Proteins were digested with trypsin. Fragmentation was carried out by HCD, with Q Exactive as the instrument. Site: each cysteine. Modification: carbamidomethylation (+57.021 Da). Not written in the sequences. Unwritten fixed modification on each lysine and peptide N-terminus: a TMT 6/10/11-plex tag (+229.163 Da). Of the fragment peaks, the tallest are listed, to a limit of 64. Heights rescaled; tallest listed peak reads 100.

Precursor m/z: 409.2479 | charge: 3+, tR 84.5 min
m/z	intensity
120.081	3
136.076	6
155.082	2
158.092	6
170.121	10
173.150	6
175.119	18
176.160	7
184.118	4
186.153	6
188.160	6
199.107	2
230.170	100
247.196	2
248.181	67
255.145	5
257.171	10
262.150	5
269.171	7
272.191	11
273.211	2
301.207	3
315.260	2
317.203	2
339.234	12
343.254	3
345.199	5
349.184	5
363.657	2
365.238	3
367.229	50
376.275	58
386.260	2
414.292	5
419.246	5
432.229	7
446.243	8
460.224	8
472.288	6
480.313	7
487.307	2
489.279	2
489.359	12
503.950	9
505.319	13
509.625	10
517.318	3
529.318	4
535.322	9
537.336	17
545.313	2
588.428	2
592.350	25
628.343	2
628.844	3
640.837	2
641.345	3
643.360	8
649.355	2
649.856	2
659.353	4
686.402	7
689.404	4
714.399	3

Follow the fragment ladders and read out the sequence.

The 3+ precursor at m/z 409.2479 corresponds to a neutral mass of 1224.722 Da.

Start at 19.018 (water plus a proton) and follow the y series from the C-terminus:
y1 376.275: +357.257 = K(+229.16)
y2 505.319: +129.044 = E
y3 592.350: +87.031 = S
y4 689.404: +97.054 = P
The last y ion falls 536.33 short of MH+, which corresponds to an unread stretch

b ladder as read from the N-terminus, with a proton (1.007) as the base:
b1 367.229: +366.222 = H with the terminal +229.16
b2 480.313: +113.084 = L/I
b3 537.336: +57.023 = G

The peptide assignment is HLGPSEK, for which the calculated mass is 1224.723 Da. Caveat: nothing in these steps tells L from I.

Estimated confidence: high, 99%
Ion assignments: 184.118 -> b1++; 230.170 -> intact tag; 269.171 -> b3++; 339.234 -> a1; 367.229 -> b1; 376.275 -> y1; 480.313 -> b2; 487.307 -> y2-H2O; 505.319 -> y2; 537.336 -> b3; 592.350 -> y3; 689.404 -> y4